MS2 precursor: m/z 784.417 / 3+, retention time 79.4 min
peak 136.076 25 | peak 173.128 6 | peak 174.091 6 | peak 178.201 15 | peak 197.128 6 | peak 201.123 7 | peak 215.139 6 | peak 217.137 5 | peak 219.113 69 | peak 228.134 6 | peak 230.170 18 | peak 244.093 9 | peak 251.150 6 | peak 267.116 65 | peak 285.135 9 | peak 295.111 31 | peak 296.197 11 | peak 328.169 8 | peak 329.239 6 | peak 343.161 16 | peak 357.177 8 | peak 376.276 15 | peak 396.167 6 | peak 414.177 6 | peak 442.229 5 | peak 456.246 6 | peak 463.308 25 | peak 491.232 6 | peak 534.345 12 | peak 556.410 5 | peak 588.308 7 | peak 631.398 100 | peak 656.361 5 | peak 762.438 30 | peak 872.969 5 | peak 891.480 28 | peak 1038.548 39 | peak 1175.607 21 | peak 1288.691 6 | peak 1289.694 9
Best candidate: YMLTVVQDILHFEMPASK(+229.16)
Confidence: almost certain
Matched intensity: 80%
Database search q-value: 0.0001
Species: Mus musculus
Precursor neutral mass: 2350.229 Da
Labelled peaks: {"136.08": "Imm-Y", "173.13": "int TV-CO", "197.13": "int LT-H2O", "201.12": "int TV", "215.14": "int LT", "228.13": "int VQ", "230.17": "intact tag", "244.09": "int QD", "251.15": "int LH", "267.12": "a2", "285.14": "int HF", "295.11": "b2", "343.16": "int VQD", "357.18": "int QDI", "376.28": "y1", "396.17": "int HFE-H2O", "414.18": "int HFE", "442.23": "int VVQD", "456.25": "int VQDI", "463.31": "y2", "491.23": "b4-H2O", "534.35": "y3", "588.31": "y8++", "631.40": "y4", "762.44": "y5", "891.48": "y6", "1038.55": "y7", "1175.61": "y8", "1288.69": "y9", "1289.69": "y9 isotope"}

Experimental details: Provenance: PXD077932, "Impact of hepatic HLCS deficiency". Taxonomy: Mus musculus. The sample: run type: fraction series; material: liver; genotype: Hlcs floxed; time: 24 h fasted; tmt mix: eGFP-injected control and iCre-injected Hlcs liver knockout; fraction: 11. The digesting enzyme was trypsin. Fragment spectra were generated by HCD and measured on Orbitrap Fusion Lumos.